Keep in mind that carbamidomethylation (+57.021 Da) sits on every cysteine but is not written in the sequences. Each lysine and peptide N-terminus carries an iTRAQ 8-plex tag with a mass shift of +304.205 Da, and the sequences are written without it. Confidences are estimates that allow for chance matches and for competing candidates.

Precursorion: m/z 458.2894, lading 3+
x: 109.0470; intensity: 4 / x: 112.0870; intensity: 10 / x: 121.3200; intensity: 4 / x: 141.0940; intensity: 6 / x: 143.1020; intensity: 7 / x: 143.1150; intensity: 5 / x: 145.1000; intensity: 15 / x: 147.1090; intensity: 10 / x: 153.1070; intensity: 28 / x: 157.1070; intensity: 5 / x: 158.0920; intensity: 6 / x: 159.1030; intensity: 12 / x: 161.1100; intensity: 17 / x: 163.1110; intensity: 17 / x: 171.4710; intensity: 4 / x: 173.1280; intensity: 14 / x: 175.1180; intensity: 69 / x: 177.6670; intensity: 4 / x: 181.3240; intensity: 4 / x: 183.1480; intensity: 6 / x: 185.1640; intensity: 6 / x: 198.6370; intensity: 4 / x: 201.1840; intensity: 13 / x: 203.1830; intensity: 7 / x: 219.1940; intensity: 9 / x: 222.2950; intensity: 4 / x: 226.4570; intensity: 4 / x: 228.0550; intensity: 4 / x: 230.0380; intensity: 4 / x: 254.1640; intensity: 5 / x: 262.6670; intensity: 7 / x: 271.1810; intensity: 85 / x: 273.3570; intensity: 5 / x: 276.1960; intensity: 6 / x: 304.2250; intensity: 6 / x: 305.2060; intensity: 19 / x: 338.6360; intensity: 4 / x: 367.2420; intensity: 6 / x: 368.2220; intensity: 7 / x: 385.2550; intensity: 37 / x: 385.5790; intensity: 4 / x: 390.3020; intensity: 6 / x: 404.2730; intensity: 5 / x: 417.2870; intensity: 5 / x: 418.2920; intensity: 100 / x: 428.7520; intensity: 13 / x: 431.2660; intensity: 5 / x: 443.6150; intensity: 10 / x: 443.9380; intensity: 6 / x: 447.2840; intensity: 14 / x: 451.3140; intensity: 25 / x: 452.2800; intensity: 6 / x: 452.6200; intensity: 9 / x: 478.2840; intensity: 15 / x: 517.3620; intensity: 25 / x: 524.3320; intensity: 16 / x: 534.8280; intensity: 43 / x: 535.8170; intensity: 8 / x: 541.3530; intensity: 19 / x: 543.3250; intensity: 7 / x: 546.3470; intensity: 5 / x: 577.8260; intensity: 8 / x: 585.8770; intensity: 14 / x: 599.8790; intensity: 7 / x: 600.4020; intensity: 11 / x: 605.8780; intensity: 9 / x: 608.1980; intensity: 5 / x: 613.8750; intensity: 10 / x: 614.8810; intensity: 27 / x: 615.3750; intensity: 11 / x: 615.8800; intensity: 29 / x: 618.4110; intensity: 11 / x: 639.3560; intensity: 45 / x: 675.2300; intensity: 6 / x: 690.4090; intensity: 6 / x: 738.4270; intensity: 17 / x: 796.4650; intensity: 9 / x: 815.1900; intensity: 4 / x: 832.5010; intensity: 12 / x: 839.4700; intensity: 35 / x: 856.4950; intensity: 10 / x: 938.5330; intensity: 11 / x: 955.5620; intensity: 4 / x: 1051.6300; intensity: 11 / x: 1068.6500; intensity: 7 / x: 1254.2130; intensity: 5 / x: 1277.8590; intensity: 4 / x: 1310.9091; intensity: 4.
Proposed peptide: LVTVDRPIR, secure
Formula: C54[13C]7H109N18[15N]O16 | Explained intensity: 52% | Bonds covered: 7 of 8 | Species: Phaeodactylum tricornutum | Precursor neutral mass: 1371.846 Da | Residues the ladder does not order: V4-D5
Labelled peaks: b1+ at 418.29, y4++ at 271.18, y1+ at 175.12, y5-NH3+ at 639.36, y3+ at 385.26, y7-NH3+ at 839.47, b2+ at 517.36, y4+ at 541.35, y6-NH3+ at 738.43, y4-NH3+ at 524.33, y8++ at 478.28, y7++ at 428.75, b5+ at 832.50, b3-H2O+ at 600.40, y8-NH3+ at 938.53, b3+ at 618.41, y7+ at 856.50, imm(R-NH3) at 112.09, b8++ at 599.88, y3-NH3+ at 368.22, b7++ at 543.33, y4-NH3++ at 262.67, a1+ at 390.30, y3-H2O+ at 367.24, y1-NH3+ at 158.09, precursor-H2O+++ at 452.28, y1-H2O+ at 157.11, y8+ at 955.56

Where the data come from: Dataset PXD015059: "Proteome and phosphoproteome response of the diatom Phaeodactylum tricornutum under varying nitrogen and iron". Source species: Phaeodactylum tricornutum. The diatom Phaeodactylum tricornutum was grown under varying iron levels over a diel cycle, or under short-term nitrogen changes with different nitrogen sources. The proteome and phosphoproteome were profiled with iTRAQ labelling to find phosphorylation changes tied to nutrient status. The sample: material: cells. enzyme=trypsin. Note that the instrument was LTQ Orbitrap Velos.